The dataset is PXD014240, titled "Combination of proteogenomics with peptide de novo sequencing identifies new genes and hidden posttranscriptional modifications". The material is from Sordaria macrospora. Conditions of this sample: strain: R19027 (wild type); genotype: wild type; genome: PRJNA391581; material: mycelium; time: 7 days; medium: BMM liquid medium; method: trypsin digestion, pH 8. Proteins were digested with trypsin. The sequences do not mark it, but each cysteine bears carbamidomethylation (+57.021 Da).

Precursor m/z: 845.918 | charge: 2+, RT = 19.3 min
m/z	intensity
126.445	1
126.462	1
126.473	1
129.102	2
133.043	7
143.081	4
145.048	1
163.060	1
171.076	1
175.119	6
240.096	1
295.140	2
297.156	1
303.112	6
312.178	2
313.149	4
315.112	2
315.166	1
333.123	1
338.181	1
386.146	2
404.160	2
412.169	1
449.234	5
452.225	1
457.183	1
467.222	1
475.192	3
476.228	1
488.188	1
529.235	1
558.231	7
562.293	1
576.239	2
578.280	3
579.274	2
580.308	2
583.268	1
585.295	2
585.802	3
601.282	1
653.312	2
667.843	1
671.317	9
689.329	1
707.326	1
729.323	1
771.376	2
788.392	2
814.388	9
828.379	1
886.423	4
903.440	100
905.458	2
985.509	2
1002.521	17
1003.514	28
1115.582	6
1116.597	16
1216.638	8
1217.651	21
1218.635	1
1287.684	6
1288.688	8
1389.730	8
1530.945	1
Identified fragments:
* 133.04 = imm(C(cam))
* 143.08 = b2
* 175.12 = y1
* 303.11 = b3
* 312.18 = y2
* 315.11 = int ACT-H2O
* 333.12 = int ACT
* 386.15 = b4-H2O
* 404.16 = b4
* 449.23 = y3
* 452.23 = y7^2
* 457.18 = b5-H2O
* 475.19 = b5
* 558.23 = b6-H2O
* 576.24 = b6
* 578.28 = y4
* 671.32 = b7-H2O
* 689.33 = b7
* 707.33 = y5
* 788.39 = b8
* 886.42 = y7-NH3
* 903.44 = y7
* 1002.52 = y8
* 1115.58 = y9
* 1216.64 = y10
* 1287.68 = y11
* 1288.69 = y11+i
Top hit: AACTATLVPVEEHHR [0.99]
Modified residues: only the fixed ones
Molecular formula: C71H115N23O23S
Calculated mass: 1689.8257 Da
Bonds covered: 12 of 14
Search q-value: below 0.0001
Species: Sordaria macrospora
Order not fixed by the main ion series: P9-V10